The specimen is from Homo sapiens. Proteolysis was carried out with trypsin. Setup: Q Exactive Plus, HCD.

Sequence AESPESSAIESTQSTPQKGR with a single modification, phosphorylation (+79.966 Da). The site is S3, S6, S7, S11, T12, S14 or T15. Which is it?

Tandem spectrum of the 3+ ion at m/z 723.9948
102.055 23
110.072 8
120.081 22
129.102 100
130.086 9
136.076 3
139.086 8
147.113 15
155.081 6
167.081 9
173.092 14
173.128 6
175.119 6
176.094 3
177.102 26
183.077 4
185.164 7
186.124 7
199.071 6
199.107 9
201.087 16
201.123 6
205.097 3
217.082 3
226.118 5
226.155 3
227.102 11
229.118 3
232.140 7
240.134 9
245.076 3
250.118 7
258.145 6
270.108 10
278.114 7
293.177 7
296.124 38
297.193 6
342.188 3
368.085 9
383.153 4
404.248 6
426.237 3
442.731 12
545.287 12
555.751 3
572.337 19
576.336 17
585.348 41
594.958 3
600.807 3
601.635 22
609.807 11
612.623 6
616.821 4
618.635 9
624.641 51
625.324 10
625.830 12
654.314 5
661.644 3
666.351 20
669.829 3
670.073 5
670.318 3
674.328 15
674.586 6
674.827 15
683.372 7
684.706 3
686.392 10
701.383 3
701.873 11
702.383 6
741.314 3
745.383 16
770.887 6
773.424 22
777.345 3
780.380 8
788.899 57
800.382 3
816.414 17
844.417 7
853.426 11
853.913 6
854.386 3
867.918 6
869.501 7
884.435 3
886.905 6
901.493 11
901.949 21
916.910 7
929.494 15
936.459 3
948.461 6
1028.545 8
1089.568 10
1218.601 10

Site assignment: S3 (AES[Phospho]PESSAIESTQSTPQKGR). y15++ at 788.899, y16++ at 853.426 and y17++ at 901.949 will fit S3 but will not fit S6. Looking at y14++ at 745.383, y15++ at 788.899 and y17++ at 901.949, the match is with S3, not with S7. Ion(s) y12++ at 666.351, y15++ at 788.899 and y17++ at 901.949: match for S3, no match for S11.

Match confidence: secure
Peak assignments: y15++ = 788.899; y5 = 585.348; imm. E = 102.055; y7 = 773.424; y17+++ = 601.635; y17++ = 901.949; y12++ = 666.351; y14++ = 745.383; b2 = 201.087; a2 = 173.092; y10++ = 545.287; y8-NH3++ = 442.731; y13++ = 701.873; y11++ = 609.807; y16++ = 853.426; y8 = 901.493; b3-H3PO4 = 270.108; y11 = 1218.601; y10 = 1089.568; y6 = 686.392; b3 = 368.085; y15-NH3++ = 780.380; y2 = 232.140; y16-H2O++ = 844.417; y5++ = 293.177; y1 = 175.119; b2-H2O = 183.077; y18-H3PO4++ = 936.459; b9-H3PO4 = 854.386; b8-H3PO4 = 741.314; y11-H2O++ = 600.807